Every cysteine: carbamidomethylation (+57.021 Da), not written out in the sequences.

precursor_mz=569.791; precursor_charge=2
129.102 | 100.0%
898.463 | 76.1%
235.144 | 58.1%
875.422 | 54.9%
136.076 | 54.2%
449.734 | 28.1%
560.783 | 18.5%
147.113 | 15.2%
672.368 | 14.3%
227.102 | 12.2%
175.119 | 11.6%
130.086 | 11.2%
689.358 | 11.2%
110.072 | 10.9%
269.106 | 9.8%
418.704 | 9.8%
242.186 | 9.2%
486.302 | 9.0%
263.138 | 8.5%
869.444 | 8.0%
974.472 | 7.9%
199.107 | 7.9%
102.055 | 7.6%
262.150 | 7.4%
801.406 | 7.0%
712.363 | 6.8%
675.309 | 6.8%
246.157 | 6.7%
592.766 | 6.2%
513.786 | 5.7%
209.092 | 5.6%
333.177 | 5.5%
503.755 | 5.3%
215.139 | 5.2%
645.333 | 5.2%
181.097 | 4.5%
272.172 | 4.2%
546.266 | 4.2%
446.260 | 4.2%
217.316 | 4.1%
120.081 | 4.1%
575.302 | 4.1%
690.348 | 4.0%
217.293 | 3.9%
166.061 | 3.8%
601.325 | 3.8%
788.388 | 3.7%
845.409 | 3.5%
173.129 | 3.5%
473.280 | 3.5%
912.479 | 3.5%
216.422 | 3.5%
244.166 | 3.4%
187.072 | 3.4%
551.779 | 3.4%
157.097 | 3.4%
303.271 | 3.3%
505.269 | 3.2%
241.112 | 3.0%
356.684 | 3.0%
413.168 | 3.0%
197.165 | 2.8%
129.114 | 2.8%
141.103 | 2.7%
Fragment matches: y1 147.113; y3 333.177; y4 446.260; y5 575.302; y6 712.363; y6^2+ 356.684; y8 912.479; y9^2+ 505.269; b2 227.102; y1-18 129.102; y1-17 130.086; b2-18 209.092; b5-18 546.266; b6-18 675.309; b7-18 788.388; b8-18 845.409; a1 102.055; a2 199.107; prec-18^2+ 560.783; immonium H 110.072
Hits:
1. EPSLHEIGEK [very high, 99%]
Mods: none | Intensity explained: 32% | Cleavages seen: 7 of 9 | Source protein: Fibroblast growth factor 12 (FGF12, P61328) | Protein positions: 210-219 | Taxon: Homo sapiens | Precursor neutral mass: 1137.567 Da | Residues whose order the peaks leave open: S3-L4, G8-E9

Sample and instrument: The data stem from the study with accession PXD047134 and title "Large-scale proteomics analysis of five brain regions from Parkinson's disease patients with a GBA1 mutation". Organism(s): Homo sapiens. Recorded for this sample: material: brain tissue; clinical group: control. enzyme=trypsin. For these measurements the instrument was Q Exactive HF and fragmentation was done by HCD.